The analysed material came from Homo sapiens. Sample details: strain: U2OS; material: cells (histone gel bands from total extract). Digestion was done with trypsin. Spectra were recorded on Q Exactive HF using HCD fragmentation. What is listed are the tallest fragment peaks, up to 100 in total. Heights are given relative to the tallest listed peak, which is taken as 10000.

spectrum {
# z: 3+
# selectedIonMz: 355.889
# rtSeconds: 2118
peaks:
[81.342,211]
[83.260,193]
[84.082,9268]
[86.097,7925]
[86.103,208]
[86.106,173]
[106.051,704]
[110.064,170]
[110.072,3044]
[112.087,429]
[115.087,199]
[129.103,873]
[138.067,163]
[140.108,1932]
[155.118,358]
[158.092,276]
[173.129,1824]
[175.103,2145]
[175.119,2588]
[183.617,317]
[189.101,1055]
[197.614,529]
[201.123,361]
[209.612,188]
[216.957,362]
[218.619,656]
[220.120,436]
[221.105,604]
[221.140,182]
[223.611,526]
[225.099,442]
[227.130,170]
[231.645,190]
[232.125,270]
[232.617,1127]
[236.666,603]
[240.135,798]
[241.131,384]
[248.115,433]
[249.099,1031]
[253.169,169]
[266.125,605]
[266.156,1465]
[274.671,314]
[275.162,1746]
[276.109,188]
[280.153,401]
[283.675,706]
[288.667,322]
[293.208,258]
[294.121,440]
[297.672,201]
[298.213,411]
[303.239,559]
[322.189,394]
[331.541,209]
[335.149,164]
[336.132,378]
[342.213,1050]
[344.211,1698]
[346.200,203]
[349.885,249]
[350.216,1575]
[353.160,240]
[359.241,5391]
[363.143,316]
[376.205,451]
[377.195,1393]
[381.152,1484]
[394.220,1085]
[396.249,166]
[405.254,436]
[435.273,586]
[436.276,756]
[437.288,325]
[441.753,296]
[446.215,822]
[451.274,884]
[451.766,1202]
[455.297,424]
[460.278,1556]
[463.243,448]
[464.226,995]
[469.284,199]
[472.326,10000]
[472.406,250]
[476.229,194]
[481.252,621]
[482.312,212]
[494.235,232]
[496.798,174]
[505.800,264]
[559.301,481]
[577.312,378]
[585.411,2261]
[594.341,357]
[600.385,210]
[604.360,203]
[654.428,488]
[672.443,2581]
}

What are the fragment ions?
  175.119 y(1) +R
  359.241 y(2) +K(prop)
  472.326 y(3) +L
  236.666 y(3)++
  585.411 y(4) +L
  293.208 y(4)++
  672.443 y(5) +S
  405.254 y(6)++ +H
  469.284 y(7)++ +Q
  394.220 b(3) +KQH
  197.614 b(3)++
  481.252 b(4) +S
  241.131 b(4)++
  594.341 b(5) +L
  297.672 b(5)++
  158.092 y(1)-NH3
  342.213 y(2)-NH3
  455.297 y(3)-NH3
  654.428 y(5)-H2O
  396.249 y(6)-H2O++
  460.278 y(7)-H2O++
  240.135 b(2)-NH3
  377.195 b(3)-NH3
  189.101 b(3)-NH3++
  463.243 b(4)-H2O
  464.226 b(4)-NH3
  232.125 b(4)-H2O++
  232.617 b(4)-NH3++
  577.312 b(5)-NH3
  288.667 b(5)-H2O++
  349.885 prec-H2O+++
  350.216 prec-NH3+++
  173.129 int(SL-CO)
  201.123 int(SL)
  225.099 int(HS)
  266.125 int(QH)
  298.213 int(LK(prop))
  335.149 int(QHS-H2O)
  353.160 int(QHS)
  84.082 imm K-NH3
  86.097 imm L/I
  110.072 imm H
  112.087 imm R-NH3

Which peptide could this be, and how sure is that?
KQHSLLK(prop)R
P(correct): 0.90

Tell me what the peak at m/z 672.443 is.
m/z 672.443 = y(5); the last 5 residues (SLLKR), charge 1+.

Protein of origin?
Small ribosomal subunit protein uS19 (RPS15, P62841), residues 52 to 59.

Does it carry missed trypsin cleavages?
The missed-cleavage count is 1, with no cut after K1.